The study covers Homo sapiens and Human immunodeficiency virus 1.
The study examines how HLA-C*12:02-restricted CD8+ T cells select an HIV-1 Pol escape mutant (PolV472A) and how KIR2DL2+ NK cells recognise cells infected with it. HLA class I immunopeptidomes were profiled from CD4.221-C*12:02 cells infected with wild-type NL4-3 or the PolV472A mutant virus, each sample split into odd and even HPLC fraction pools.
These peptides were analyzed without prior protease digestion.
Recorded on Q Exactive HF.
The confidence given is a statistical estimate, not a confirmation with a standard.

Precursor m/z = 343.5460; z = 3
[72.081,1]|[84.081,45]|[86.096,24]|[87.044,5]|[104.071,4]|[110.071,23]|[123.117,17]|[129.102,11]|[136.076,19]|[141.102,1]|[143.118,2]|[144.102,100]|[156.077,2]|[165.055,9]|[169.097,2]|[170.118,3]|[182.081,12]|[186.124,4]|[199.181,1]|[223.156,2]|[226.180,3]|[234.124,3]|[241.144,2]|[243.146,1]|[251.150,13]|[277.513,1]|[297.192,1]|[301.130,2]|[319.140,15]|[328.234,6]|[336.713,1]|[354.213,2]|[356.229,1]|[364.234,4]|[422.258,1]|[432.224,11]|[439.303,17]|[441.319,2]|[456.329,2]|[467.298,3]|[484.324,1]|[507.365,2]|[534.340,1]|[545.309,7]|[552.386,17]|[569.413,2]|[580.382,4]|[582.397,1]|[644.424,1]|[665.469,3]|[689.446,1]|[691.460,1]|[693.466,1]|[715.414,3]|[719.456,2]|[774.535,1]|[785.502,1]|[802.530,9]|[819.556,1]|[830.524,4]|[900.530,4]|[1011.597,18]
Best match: KGKGLILHY - 99%
Modifications: none
Formula: C49H81N13O11
Theoretical neutral mass: 1027.6179 Da
Bonds covered: 7 of 8
Protein match: Guanylate cyclase soluble subunit beta-1 (GUCY1B1, Q02153)
Protein positions: 127-135
Measured neutral mass: 1027.616 Da
Order not fixed by the main ion series: G4-L5
Peak identities:
mz,ion
84.081,K-NH3 immonium
86.096,L/I immonium
110.071,H immonium
136.076,Y immonium
169.097,b2-NH3
182.081,y1
186.124,b2
243.146,int. GKG
297.192,b3-NH3
301.130,y2-H2O
319.140,y2
354.213,b4-NH3
356.229,int. GKGL
364.234,int. ILH
422.258,y7^2+
432.224,y3
456.329,a5
467.298,b5-NH3
484.324,b5
545.309,y4
580.382,b6-NH3
693.466,b7-NH3
715.414,y6
830.524,b8-NH3
900.530,y8